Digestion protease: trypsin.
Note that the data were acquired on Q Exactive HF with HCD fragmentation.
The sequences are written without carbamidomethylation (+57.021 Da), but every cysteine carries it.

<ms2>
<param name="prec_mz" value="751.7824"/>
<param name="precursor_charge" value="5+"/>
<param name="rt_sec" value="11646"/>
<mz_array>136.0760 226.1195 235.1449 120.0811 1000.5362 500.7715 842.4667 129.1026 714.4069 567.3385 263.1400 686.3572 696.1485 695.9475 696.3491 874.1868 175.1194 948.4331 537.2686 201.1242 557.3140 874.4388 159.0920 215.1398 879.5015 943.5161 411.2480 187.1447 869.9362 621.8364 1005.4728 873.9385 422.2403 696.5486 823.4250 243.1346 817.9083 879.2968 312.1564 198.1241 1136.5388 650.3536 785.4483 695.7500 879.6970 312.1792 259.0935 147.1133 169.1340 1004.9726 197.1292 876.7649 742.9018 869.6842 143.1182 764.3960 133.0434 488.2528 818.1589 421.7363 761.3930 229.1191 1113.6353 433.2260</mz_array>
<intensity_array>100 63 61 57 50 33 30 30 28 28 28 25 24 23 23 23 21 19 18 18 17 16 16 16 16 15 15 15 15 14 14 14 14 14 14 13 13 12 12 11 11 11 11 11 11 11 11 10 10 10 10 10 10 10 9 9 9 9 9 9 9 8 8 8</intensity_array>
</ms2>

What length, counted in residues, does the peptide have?
33 residues.

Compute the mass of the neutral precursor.
3753.876 Da, found by subtracting 1.00728 from the m/z and multiplying the difference by 5.

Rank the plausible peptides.
YVPQPVDINTCSVYDKYDILEEIGTGAFGVVHR
Estimated confidence: 0.99

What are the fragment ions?
120.0811 = imm(F), 133.0434 = imm(C(cam)), 136.0760 = imm(Y), 169.1340 = internal VP-CO, 175.1194 = y1, 197.1292 = internal VP, 198.1241 = internal PQ-CO, 201.1242 = internal DI-CO, 215.1398 = internal LE-CO, 226.1195 = internal PQ, 229.1191 = internal DI, 235.1449 = a2, 243.1346 = internal LE, 259.0935 = internal EE, 263.1400 = b2, 312.1564 = internal PVD, 312.1792 = y2, 411.2480 = y3, 421.7363 = y8^2, 422.2403 = internal VPQP, 488.2528 = b4, 500.7715 = y10^2, 537.2686 = internal PQPVD, 557.3140 = y11^2, 567.3385 = y5, 621.8364 = y12^2, 650.3536 = internal PQPVDI, 686.3572 = y13^2, 714.4069 = y6, 742.9018 = y14^2, 761.3930 = y20^3, 785.4483 = y7, 823.4250 = y22^3, 842.4667 = y8, 876.7649 = y23^3, 943.5161 = y9, 1000.5362 = y10

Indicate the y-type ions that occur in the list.
y1, y2, y3, y5, y6, y7, y8, y9, y10, y11, y12, y13, y14, y20, y22 and y23.

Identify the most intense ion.
The peak at m/z 136.0760 comes from imm(Y), that is, the immonium ion of tyrosine.